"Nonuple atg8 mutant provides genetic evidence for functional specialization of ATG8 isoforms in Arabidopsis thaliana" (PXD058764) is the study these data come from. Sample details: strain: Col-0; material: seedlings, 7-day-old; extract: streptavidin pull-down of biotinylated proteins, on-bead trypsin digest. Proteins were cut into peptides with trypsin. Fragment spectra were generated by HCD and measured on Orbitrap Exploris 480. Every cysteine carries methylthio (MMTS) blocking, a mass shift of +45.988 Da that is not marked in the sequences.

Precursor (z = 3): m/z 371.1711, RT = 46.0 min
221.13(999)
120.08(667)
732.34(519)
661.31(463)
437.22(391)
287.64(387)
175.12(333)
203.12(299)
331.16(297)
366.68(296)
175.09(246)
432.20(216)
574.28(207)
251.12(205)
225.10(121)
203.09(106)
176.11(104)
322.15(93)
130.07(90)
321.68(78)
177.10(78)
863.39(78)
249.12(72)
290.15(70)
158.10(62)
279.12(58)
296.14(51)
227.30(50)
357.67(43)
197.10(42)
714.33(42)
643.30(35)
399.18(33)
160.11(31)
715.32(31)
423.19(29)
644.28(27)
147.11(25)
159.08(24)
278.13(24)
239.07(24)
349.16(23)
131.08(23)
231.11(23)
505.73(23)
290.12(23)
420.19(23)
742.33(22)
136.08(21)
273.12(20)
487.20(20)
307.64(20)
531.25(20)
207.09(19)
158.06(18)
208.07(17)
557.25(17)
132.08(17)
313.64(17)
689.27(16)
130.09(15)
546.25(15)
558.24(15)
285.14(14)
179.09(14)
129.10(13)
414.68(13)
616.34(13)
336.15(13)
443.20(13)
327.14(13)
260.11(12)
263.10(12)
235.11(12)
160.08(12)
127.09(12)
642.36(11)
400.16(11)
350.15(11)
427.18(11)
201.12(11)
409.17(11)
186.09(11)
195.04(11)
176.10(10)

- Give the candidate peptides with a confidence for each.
  1. TFMASHFDR [high]

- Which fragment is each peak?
  120.08 = imm F, 131.08 = int(AS-CO), 159.08 = int(AS), 175.09 = int(MA-CO), 175.12 = y(1)+, 197.10 = int(SH-CO), 203.09 = int(MA), 207.09 = int(SH-H2O), 221.13 = a(2)+, 225.10 = int(SH), 231.11 = b(2)-H2O+, 235.11 = int(FD-CO), 249.12 = b(2)+, 251.12 = int(FM-CO), 263.10 = int(FD), 273.12 = y(2)-NH3+, 278.13 = int(ASH-H2O), 279.12 = int(FM), 285.14 = int(HF), 287.64 = y(4)++, 290.12 = int(MAS), 290.15 = y(2)+, 296.14 = int(ASH), 322.15 = y(5)-H2O++, 331.16 = y(5)++, 350.15 = int(FMA), 357.67 = y(6)-H2O++, 366.68 = y(6)++, 420.19 = y(3)-NH3+, 423.19 = y(7)-H2O++, 427.18 = int(MASH), 432.20 = y(7)++, 437.22 = y(3)+, 443.20 = int(ASHF), 487.20 = int(SHFD), 505.73 = y(8)++, 557.25 = y(4)-NH3+, 574.28 = y(4)+, 643.30 = y(5)-H2O+, 644.28 = y(5)-NH3+, 661.31 = y(5)+, 714.33 = y(6)-H2O+, 715.32 = y(6)-NH3+, 732.34 = y(6)+, 863.39 = y(7)+

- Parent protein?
  Ubiquitin-ribosomal protein eS31z fusion protein (RPS27AA, P59271), residues 130 to 138 (other genes whose proteins hold it: 2).

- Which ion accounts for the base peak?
  m/z 221.13 is labelled a(2)+, which refers to the first 2 residues (TF), charge 1+, minus CO.

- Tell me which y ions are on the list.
  y1, y2, y3, y4, y5, y6, y7 and y8.

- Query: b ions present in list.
  b2.